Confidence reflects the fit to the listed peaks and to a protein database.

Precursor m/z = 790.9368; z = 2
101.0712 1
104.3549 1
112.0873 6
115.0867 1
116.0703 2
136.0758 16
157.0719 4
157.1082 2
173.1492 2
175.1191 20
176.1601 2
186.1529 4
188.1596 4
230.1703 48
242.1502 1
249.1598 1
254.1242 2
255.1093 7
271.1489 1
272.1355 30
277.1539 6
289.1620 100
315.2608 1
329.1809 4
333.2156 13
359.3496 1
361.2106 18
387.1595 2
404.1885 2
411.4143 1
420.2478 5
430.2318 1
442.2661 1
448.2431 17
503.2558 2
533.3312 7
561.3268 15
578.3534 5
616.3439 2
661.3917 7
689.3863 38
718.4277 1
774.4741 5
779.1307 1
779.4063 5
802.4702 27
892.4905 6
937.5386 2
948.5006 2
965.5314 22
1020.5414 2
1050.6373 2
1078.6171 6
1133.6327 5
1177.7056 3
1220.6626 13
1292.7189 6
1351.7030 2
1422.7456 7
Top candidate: [TMT6plex]-MSLQLYLVDNR
Est. probability: 99%
Not ruled out: none in contention
Mods: a TMT 6/10/11-plex tag on the N-terminus; Formula: C67[13C]4H118N17[15N]O20S; Share of listed intensity explained: 90%; Bonds covered: 10 of 10; Residues whose order the peaks leave open: none
Ion assignments:
101.0712 1 imm Q
104.3549 1 ?
112.0873 6 imm R-NH3
115.0867 1 ?
116.0703 2 ?
136.0758 16 imm Y
157.0719 4 ?
157.1082 2 y1-H2O+
173.1492 2 ?
175.1191 20 y1+
176.1601 2 ?
186.1529 4 ?
188.1596 4 ?
230.1703 48 cleaved tag
242.1502 1 internal LQ
249.1598 1 internal LY-CO
254.1242 2 ?
255.1093 7 ?
271.1489 1 y2-H2O+
272.1355 30 y2-NH3+
277.1539 6 internal LY
289.1620 100 y2+
315.2608 1 ?
329.1809 4 internal SLQ
333.2156 13 a1+
359.3496 1 ?
361.2106 18 b1+
387.1595 2 y3-NH3+
404.1885 2 y3+
411.4143 1 ?
420.2478 5 a2+
430.2318 1 b2-H2O+
442.2661 1 internal SLQL
448.2431 17 b2+
503.2558 2 y4+
533.3312 7 a3+
561.3268 15 b3+
578.3534 5 ?
616.3439 2 y5+
661.3917 7 a4+
689.3863 38 b4+
718.4277 1 ?
774.4741 5 a5+
779.1307 1 ?
779.4063 5 y6+
802.4702 27 b5+
892.4905 6 y7+
937.5386 2 a6+
948.5006 2 b6-NH3+
965.5314 22 b6+
1020.5414 2 y8+
1050.6373 2 ?
1078.6171 6 b7+
1133.6327 5 y9+
1177.7056 3 ?
1220.6626 13 y10+
1292.7189 6 b9+
1351.7030 2 ?
1422.7456 7 ?

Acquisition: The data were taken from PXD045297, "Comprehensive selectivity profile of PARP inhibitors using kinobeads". The sample was prepared from Homo sapiens. Sample conditions: material: lysate mix of HEK293, K-562, HepG2 cells and placenta; method: kinobeads pull-down, TMT labelled. The proteins had been digested by trypsin.